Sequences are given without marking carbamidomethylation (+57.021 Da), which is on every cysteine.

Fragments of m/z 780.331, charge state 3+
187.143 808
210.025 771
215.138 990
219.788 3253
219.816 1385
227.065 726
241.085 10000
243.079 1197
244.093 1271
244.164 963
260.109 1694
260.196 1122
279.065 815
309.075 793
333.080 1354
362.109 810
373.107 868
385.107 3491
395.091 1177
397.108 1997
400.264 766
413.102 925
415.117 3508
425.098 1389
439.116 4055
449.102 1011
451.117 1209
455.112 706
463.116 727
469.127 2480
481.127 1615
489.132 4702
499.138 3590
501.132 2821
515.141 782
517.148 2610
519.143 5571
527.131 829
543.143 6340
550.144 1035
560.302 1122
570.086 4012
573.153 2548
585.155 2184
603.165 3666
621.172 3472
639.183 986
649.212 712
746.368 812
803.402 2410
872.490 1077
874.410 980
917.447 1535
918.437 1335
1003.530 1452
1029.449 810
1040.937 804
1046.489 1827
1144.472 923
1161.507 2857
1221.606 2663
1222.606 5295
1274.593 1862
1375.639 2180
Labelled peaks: 244.164 -> y2, 400.264 -> y3, 560.302 -> y4, 746.368 -> y5, 803.402 -> y6, 917.447 -> y7, 1046.489 -> y8, 1161.507 -> y9, 1274.593 -> y10, 1375.639 -> y11, 874.410 -> y15^2, 260.109 -> b2, 1029.449 -> y8-NH3, 1144.472 -> y9-NH3, 243.079 -> b2-NH3
What it could be:
#1 MQDGCSGDLTLDENGWCRPK, 99%
Mods: only the fixed ones
Chemical formula: C94H147N29O35S3
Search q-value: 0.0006
From protein: P-type sodium-transporting ATPase4 (ATP4, A0A143ZZK9)
Location: 1114-1133
Organism: Plasmodium falciparum
Measured neutral mass: 2337.971 Da

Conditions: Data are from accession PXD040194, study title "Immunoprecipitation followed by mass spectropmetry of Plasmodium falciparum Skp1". Source organism: Plasmodium falciparum 3D7. Proteolytic enzyme: trypsin. Peptides were fragmented with HCD and the spectra were recorded on Q Exactive HF.